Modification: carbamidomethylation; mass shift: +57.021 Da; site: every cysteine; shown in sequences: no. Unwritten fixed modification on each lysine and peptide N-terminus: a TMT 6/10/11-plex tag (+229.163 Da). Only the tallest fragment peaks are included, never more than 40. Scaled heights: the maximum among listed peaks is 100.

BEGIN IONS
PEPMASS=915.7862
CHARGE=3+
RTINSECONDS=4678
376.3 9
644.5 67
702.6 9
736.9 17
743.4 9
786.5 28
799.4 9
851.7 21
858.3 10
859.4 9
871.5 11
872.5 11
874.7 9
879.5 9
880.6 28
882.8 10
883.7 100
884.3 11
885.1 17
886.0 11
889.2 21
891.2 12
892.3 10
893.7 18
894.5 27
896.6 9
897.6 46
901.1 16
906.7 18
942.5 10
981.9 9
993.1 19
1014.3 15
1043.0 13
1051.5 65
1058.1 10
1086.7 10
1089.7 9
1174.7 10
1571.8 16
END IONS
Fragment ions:
y1: 376.3
y4: 644.5
y5: 743.4
y9: 1174.7
b10^2: 736.9
b11: 1571.8
b11^2: 786.5
b16^2: 1051.5
y7-NH3: 942.5
b13-H2O^2: 885.1
b15-H2O^2: 993.1
Putative IDs:
  VFAEDQDM(ox)QYVSQSEVPNGK (confidence 0.90)
Modified residues: oxidation on M8
Formula: C113[13C]8H187N27[15N]2O41S
Error: -0.0 ppm
Intensity explained: 35%
Backbone bonds with an ion: 5 of 19
Source protein: SWI/SNF-related matrix-associated actin-dependent regulator of chromatin subfamily A containing DEAD/H box 1 (SMARCAD1, Q9H4L7)
Protein's organism: Homo sapiens
Precursor neutral mass: 2744.337 Da
Residues the ladder does not order: V1-Y10, S12-E15, P17-G19

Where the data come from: The biological source of the sample is Homo sapiens. Sample details: fraction: 17. Digestion enzyme: trypsin. For these measurements the instrument was Orbitrap Fusion Lumos and fragmentation was done by CID. Fragment m/z values are accurate only to about 0.5.